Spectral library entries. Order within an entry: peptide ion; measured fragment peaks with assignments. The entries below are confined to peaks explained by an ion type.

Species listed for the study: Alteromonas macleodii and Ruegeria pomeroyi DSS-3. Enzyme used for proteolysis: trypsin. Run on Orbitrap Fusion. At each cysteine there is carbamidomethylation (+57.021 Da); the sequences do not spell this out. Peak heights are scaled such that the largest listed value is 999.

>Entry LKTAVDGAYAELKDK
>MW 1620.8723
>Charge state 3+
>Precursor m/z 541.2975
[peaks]
703.398 [999][y6] 866.466 [607][y7] 1109.549 [591][y10] 242.186 [572][b2] 503.319 [555][y4] 632.362 [515][y5] 390.234 [415][y3] 262.139 [411][y2] 994.520 [331][y9] 756.425 [247][b8]
555.280 [180][y10²⁺] 364.151 [176][internal YAE] 244.093 [169][internal DGA] 1208.611 [162][y11] 604.808 [150][y11²⁺] 372.224 [146][y3-H2O] 738.412 [146][b8-H2O] 272.126 [140][internal VDG] 690.857 [139][y13²⁺] 433.733 [138][y7²⁺]
640.322 [129][y12²⁺] 272.162 [114][internal TAV]
Conf.: near certain

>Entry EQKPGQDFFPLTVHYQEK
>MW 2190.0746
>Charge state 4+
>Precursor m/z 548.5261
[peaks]
557.797 [999][y9²⁺] 904.451 [781][y7] 183.149 [750][internal PL-CO] 765.351 [619][b7-H2O] 704.335 [609][y5] 567.277 [474][y4] 398.166 [410][internal PGQD] 211.144 [369][internal PL] 1114.587 [313][y9] 803.404 [291][y6]
1017.536 [288][y8] 235.107 [273][internal DF-CO] 240.098 [265][b2-H2O] 312.192 [252][internal PLT] 912.420 [206][b8-H2O] 522.267 [204][b5-H2O] 509.277 [203][y8²⁺] 372.201 [189][y9³⁺] 294.181 [181][internal PLT-H2O] 352.671 [169][y5²⁺]
283.140 [168][internal PGQ] 452.729 [166][y7²⁺] 631.334 [156][y10²⁺] 338.182 [150][internal TVH] 276.155 [140][y2] 263.102 [136][internal DF] 404.213 [135][y3] 387.187 [131][y3-NH3] 258.145 [123][y2-H2O] 386.203 [119][b3]
545.234 [117][internal PGQDF] 301.131 [103][internal HY] 368.192 [86][b3-H2O] 217.133 [83][internal FP-CO] 711.382 [79][internal PLTVHY] 245.128 [79][internal FP] 292.129 [70][internal YQ] 429.187 [65][internal HYQ] 650.324 [64][b6-H2O] 215.138 [64][internal LT]
558.228 [64][internal HYQE] 501.247 [62][internal TVHY] 886.437 [58][y7-H2O] 237.135 [57][internal VH] 686.325 [54][y5-H2O] 692.303 [54][internal PGQDFF] 645.334 [51][y16³⁺] 383.181 [51][b7-H2O²⁺] 273.134 [49][internal HY-CO] 443.723 [49][y7-H2O²⁺]
402.206 [46][y6²⁺] 155.081 [46][internal PG] 258.108 [46][b2] 261.637 [41][b5-H2O²⁺]
Conf.: near certain

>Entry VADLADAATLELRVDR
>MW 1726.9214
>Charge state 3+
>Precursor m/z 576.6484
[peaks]
175.119 [999][y1] 779.416 [712][y14²⁺] 286.139 [635][b3] 572.327 [599][y10²⁺] 665.860 [556][y12²⁺ M+1] 629.841 [539][y11²⁺] 171.113 [500][b2] 201.123 [488][internal DL-CO] 814.932 [481][y15²⁺] 665.359 [463][y12²⁺]
721.901 [348][y13²⁺] 229.119 [253][internal DL] 173.092 [123][internal AT] 215.139 [120][internal TL] 197.127 [104][internal TL-H2O] 185.128 [101][internal LA] 187.071 [100][internal AD] 158.092 [98][y1-NH3] 157.134 [96][internal LA-CO] 770.900 [93][y14-NH3²⁺]
300.156 [90][internal ADL] 187.143 [87][internal TL-CO] 536.806 [83][y9²⁺] 329.703 [78][y5²⁺] 155.081 [66][internal AT-H2O] 159.077 [64][internal AD-CO]
Conf.: near certain

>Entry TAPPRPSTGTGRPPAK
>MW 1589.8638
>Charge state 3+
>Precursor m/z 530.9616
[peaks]
709.899 [999][y14²⁺] 473.602 [593][y14³⁺] 661.372 [500][y13²⁺] 173.093 [175][b2] 701.385 [141][y14-NH3²⁺] 1068.575 [88][y11] 412.257 [51][y4] 652.367 [47][y13-H2O²⁺] 351.215 [45][internal PPR] 254.162 [41][internal PR]
700.895 [39][y14-H2O²⁺] 612.846 [36][y12²⁺] 709.403 [27][y7-NH3] 745.417 [19][y15²⁺] 497.282 [14][y15³⁺] 783.450 [14][y8] 534.797 [13][y11²⁺] 625.379 [12][y6]
Conf.: near certain